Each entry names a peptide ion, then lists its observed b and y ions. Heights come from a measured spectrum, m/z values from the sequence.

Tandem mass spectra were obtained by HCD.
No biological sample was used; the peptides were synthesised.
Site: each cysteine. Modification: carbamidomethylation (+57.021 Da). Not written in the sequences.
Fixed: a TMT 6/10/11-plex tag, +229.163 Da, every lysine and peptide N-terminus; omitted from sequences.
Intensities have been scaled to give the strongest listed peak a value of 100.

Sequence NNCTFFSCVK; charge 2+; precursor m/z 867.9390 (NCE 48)
	344.213; 100.0 = b_1
	376.276; 75.0 = y_1
	458.256; 58.0 = b_2
	475.344; 23.0 = y_2
	559.299; 9.0 = y_7²⁺
	618.287; 52.0 = b_3
	635.375; 12.0 = y_3
	719.334; 36.0 = b_4
	722.407; 12.0 = y_4
	866.403; 20.0 = b_5
	869.475; 7.0 = y_5
	1013.471; 9.0 = b_6
	1100.503; 4.0 = b_7

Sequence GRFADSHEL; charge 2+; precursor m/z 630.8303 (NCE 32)
	261.145; 2.0 = y_2
	331.203; 1.0 = b_4²⁺
	388.716; 49.0 = b_5²⁺
	398.203; 7.0 = y_3
	432.232; 9.0 = b_6²⁺
	443.293; 2.0 = b_2
	485.235; 22.0 = y_4
	500.762; 58.0 = b_7²⁺
	565.283; 100.0 = b_8²⁺
	600.262; 1.0 = y_5
	661.398; 2.0 = b_4
	671.299; 1.0 = y_6
	776.425; 36.0 = b_5
	818.368; 2.0 = y_7
	863.457; 5.0 = b_6
	1000.516; 5.0 = b_7

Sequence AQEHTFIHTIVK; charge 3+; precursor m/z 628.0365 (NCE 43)
	301.207; 16.5 = b_1
	348.187; 100.0 = b_4²⁺
	376.276; 93.7 = y_1
	398.711; 98.7 = b_5²⁺
	413.771; 5.1 = y_5²⁺
	429.266; 35.4 = b_2
	472.245; 15.2 = b_6²⁺
	475.344; 96.2 = y_2
	528.787; 8.9 = b_7²⁺
	558.308; 94.9 = b_3
	588.428; 59.5 = y_3
	597.317; 2.5 = b_8²⁺
	689.476; 65.8 = y_4
	695.367; 35.4 = b_4
	796.415; 31.6 = b_5
	826.535; 20.3 = y_5
	943.484; 25.3 = b_6
	1056.568; 11.4 = b_7

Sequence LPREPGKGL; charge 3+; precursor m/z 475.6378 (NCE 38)
	132.102; 5.0 = y_1
	189.123; 8.0 = y_2
	298.708; 47.0 = b_3²⁺
	343.254; 100.0 = b_1
	350.731; 54.0 = y_5²⁺
	363.229; 33.0 = b_4²⁺
	411.755; 2.0 = b_5²⁺
	440.307; 2.0 = b_2
	541.830; 65.0 = y_8²⁺
	546.381; 15.0 = y_3
	603.403; 42.0 = y_4
	700.456; 87.0 = y_5
	725.451; 2.0 = b_4
	829.498; 10.0 = y_6
	879.525; 3.0 = b_6

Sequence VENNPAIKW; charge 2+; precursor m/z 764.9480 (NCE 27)
	329.239; 20.0 = b_1
	422.268; 3.0 = y_5²⁺
	458.281; 22.0 = b_2
	562.355; 32.0 = y_2
	572.324; 14.0 = b_3
	662.903; 100.0 = b_8²⁺
	675.439; 10.0 = y_3
	686.367; 48.0 = b_4
	746.476; 5.0 = y_4
	783.420; 4.0 = b_5
	843.529; 58.0 = y_5
	854.457; 17.0 = b_6
	957.572; 13.0 = y_6
	967.541; 31.0 = b_7
	1071.615; 22.0 = y_7
	1200.657; 35.0 = y_8

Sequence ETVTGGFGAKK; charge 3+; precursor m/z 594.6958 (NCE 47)
	359.213; 90.0 = b_1
	376.276; 100.0 = y_1
	431.300; 12.0 = y_4²⁺
	460.260; 96.0 = b_2
	559.329; 45.0 = b_3
	561.855; 8.0 = y_7²⁺
	612.379; 18.0 = y_8²⁺
	660.377; 23.0 = b_4
	661.913; 11.0 = y_9²⁺
	717.398; 18.0 = b_5
	733.534; 8.0 = y_2
	774.419; 26.0 = b_6
	861.592; 15.0 = y_4
	921.488; 11.0 = b_7
	978.509; 16.0 = b_8
	1065.682; 7.0 = y_6
	1122.703; 13.0 = y_7
	1223.751; 14.0 = y_8

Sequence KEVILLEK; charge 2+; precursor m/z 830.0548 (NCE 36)
	376.276; 100.0 = y_1
	464.815; 11.0 = b_4²⁺
	505.318; 42.0 = y_2
	521.357; 15.0 = b_5²⁺
	577.899; 10.0 = b_6²⁺
	587.428; 51.0 = b_1
	618.402; 42.0 = y_3
	642.421; 12.0 = b_7²⁺
	716.471; 54.0 = b_2
	731.486; 46.0 = y_4
	815.539; 62.0 = b_3
	844.570; 33.0 = y_5
	928.623; 75.0 = b_4
	943.639; 30.0 = y_6
	1041.707; 71.0 = b_5
	1072.682; 37.0 = y_7
	1154.791; 51.0 = b_6
	1283.834; 53.0 = b_7

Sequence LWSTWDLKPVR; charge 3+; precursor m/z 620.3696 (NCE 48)
	175.119; 100.0 = y_1
	274.187; 4.0 = y_2
	343.254; 95.0 = b_1
	364.753; 4.0 = y_4²⁺
	371.240; 53.0 = y_3
	421.295; 40.0 = y_5²⁺
	478.808; 2.0 = y_6²⁺
	529.334; 31.0 = b_2
	616.366; 24.0 = b_3
	622.372; 2.0 = y_8²⁺
	665.888; 3.0 = y_9²⁺
	717.413; 12.0 = b_4
	728.498; 4.0 = y_4
	744.934; 2.0 = b_8²⁺
	758.927; 2.0 = y_10²⁺
	841.582; 14.0 = y_5
	903.493; 2.0 = b_5
	956.609; 5.0 = y_6
	1018.520; 17.0 = b_6
	1131.604; 2.0 = b_7
	1142.688; 3.0 = y_7
	1243.736; 2.0 = y_8
	1330.768; 3.0 = y_9

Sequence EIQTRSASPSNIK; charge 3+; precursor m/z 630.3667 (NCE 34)
	359.213; 60.7 = b_1
	376.276; 100.0 = y_1
	394.247; 58.9 = y_5²⁺
	429.256; 62.5 = b_5²⁺
	437.763; 14.3 = y_6²⁺
	472.297; 25.0 = b_2
	472.772; 19.6 = b_6²⁺
	473.282; 5.4 = y_7²⁺
	489.360; 30.3 = y_2
	508.290; 17.9 = b_7²⁺
	551.806; 48.2 = b_8²⁺
	594.849; 5.4 = y_9²⁺
	600.355; 48.2 = b_3
	603.403; 37.5 = y_3
	643.849; 17.9 = b_10²⁺
	645.372; 14.3 = y_10²⁺
	690.435; 30.3 = y_4
	700.870; 57.1 = b_11²⁺
	709.402; 26.8 = y_11²⁺
	757.412; 21.4 = b_12²⁺
	765.944; 55.4 = y_12²⁺
	787.488; 75.0 = y_5
	874.520; 17.9 = y_6
	945.557; 8.9 = y_7
	1032.589; 14.3 = y_8
	1102.605; 7.1 = b_8

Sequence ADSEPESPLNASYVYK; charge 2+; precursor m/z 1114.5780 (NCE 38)
	301.207; 48.0 = b_1
	376.276; 52.0 = y_1
	416.234; 88.0 = b_2
	503.266; 37.0 = b_3
	539.339; 65.0 = y_2
	632.309; 100.0 = b_4
	638.407; 27.0 = y_3
	729.362; 10.0 = b_5
	801.471; 19.0 = y_4
	858.404; 32.0 = b_6
	888.503; 18.0 = y_5
	945.436; 31.0 = b_7
	959.540; 13.0 = y_6
	1073.583; 7.0 = y_7
	1155.573; 9.0 = b_9
	1269.616; 7.0 = b_10
	1283.720; 18.0 = y_9
	1340.653; 7.0 = b_11
	1370.752; 4.0 = y_10
	1596.847; 9.0 = y_12